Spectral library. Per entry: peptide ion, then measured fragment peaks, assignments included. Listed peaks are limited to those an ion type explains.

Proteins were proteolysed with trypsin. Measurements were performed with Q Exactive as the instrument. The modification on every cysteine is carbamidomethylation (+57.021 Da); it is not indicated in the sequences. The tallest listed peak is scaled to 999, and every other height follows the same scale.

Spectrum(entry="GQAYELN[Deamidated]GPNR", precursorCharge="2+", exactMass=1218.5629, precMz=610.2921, mass_to_charge=np.array([101.071, 136.076, 158.093, 169.062, 175.120, 240.098, 257.125, 386.214, 426.212, 443.237, 558.266, 671.348, 800.387, 1034.495]), RelativeIntensity=np.array([141, 232, 51, 216, 420, 36, 102, 49, 55, 999, 311, 85, 200, 68]), assignment=["imm. Q", "imm. Y", "a2", "b2-NH3", "y1", "b3-NH3", "b3", "y3", "y4-NH3", "y4", "y5", "y6", "y7", "y9"])
Reliability: 99%

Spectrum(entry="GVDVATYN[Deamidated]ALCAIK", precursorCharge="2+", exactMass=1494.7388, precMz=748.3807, mass_to_charge=np.array([129.103, 130.087, 133.043, 136.076, 143.118, 147.113, 157.098, 157.133, 171.113, 173.093, 185.129, 187.108, 204.081, 215.104, 232.076, 260.198, 272.125, 274.123, 286.140, 300.156, 331.234, 343.199, 345.161, 371.194, 416.200, 491.266, 604.349, 675.387, 790.415, 953.474, 1107.544, 1125.559]), RelativeIntensity=np.array([820, 113, 53, 258, 36, 157, 589, 119, 68, 106, 145, 497, 51, 217, 104, 48, 999, 48, 45, 45, 66, 84, 159, 36, 42, 255, 148, 296, 413, 240, 37, 218]), assignment=["a2", "y1-NH3", "imm. C(cam)", "imm. Y", "internal-VA-CO", "y1", "b2", "internal-AL-CO", "internal-VA", "internal-AT", "internal-AL", "internal-VD-CO", "internal-CA-CO", "internal-VD", "internal-CA", "y2", "b3", "internal-LC", "internal-DVA", "internal-N[Deamidated]AL", "y3", "a4", "internal-ALC", "b4", "internal-ALCA", "y4", "y5", "y6", "y7", "y8", "y10-H2O", "y10"])
Reliability: 99%

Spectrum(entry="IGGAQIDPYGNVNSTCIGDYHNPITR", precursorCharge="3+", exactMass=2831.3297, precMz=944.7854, mass_to_charge=np.array([101.071, 110.072, 129.066, 133.042, 171.114, 175.119, 186.088, 200.103, 228.135, 233.129, 257.123, 261.123, 271.176, 299.172, 314.145, 357.175, 399.236, 410.204, 427.230, 432.189, 486.303, 600.349, 737.404, 900.458, 959.446, 1072.511, 1089.508, 1185.592, 1345.616, 1446.664, 1647.718, 2177.983]), RelativeIntensity=np.array([327, 88, 174, 55, 116, 199, 100, 266, 289, 265, 229, 109, 218, 306, 476, 97, 144, 189, 295, 170, 985, 324, 280, 596, 96, 999, 137, 269, 175, 263, 239, 611]), assignment=["imm. Q", "imm. H", "internal-GA", "imm. C(cam)", "b2", "y1", "internal-GGA", "internal-AQ", "b3", "internal-PY-CO", "internal-GAQ", "internal-PY", "a4", "b4", "internal-GGAQ", "internal-QID", "a5", "b5-NH3", "b5", "internal-PYGN", "y4", "y5", "y6", "y7", "y17++", "y9", "y19++", "b12", "y11", "y12", "b16", "y19"])
Reliability: 99%

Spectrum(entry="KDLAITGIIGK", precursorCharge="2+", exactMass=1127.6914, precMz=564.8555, mass_to_charge=np.array([129.103, 130.087, 147.113, 204.135, 226.119, 227.103, 244.130, 272.162, 300.155, 317.218, 343.199, 357.214, 487.323, 588.368, 772.484, 812.484]), RelativeIntensity=np.array([999, 185, 280, 313, 90, 70, 79, 60, 64, 208, 55, 53, 82, 92, 68, 71]), assignment=["y1-H2O", "y1-NH3", "y1", "y2", "b2-H2O", "b2-NH3", "b2", "internal-ITG", "internal-DLA", "y3", "internal-AITG", "b3", "y5", "y6", "y8", "b8"])
Reliability: 99%

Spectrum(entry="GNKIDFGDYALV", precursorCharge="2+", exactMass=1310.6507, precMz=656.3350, mass_to_charge=np.array([118.086, 120.081, 136.076, 157.134, 173.056, 185.129, 201.124, 205.097, 229.119, 231.171, 235.108, 263.103, 282.156, 283.140, 300.167, 320.126, 336.119, 350.135, 358.173, 395.240, 407.158, 413.253, 415.195, 435.153, 463.218, 505.728, 528.279, 675.351, 732.364, 847.401, 1064.476, 1081.502]), RelativeIntensity=np.array([141, 523, 999, 127, 29, 76, 71, 34, 35, 283, 155, 33, 51, 112, 59, 120, 77, 23, 22, 59, 72, 189, 26, 53, 22, 27, 89, 33, 34, 283, 30, 35]), assignment=["y1", "imm. F", "imm. Y", "internal-AL-CO", "internal-GD", "internal-AL", "internal-ID-CO", "internal-FG", "internal-ID", "y2", "internal-YA", "internal-DF", "b3-H2O", "b3-NH3", "b3", "internal-DFG", "internal-GDY", "internal-DYA", "b7-NH3++", "b4-H2O", "internal-GDYA", "b4", "b8-H2O++", "internal-DFGD", "internal-DYAL", "b9++", "b5", "b6", "b7", "b8", "b10-NH3", "b10"])
Reliability: 99%

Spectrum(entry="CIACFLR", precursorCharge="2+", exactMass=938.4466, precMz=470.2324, mass_to_charge=np.array([120.081, 133.043, 158.093, 175.120, 232.076, 246.127, 271.178, 280.111, 288.204, 308.106, 379.145, 595.300, 666.341, 779.426]), RelativeIntensity=np.array([159, 252, 30, 215, 125, 999, 70, 34, 33, 38, 103, 91, 853, 58]), assignment=["imm. F", "a1", "y1-NH3", "y1", "internal-AC", "a2", "y2-NH3", "internal-CF-CO", "y2", "internal-CF", "internal-ACF", "y4", "y5", "y6"])
Reliability: 99%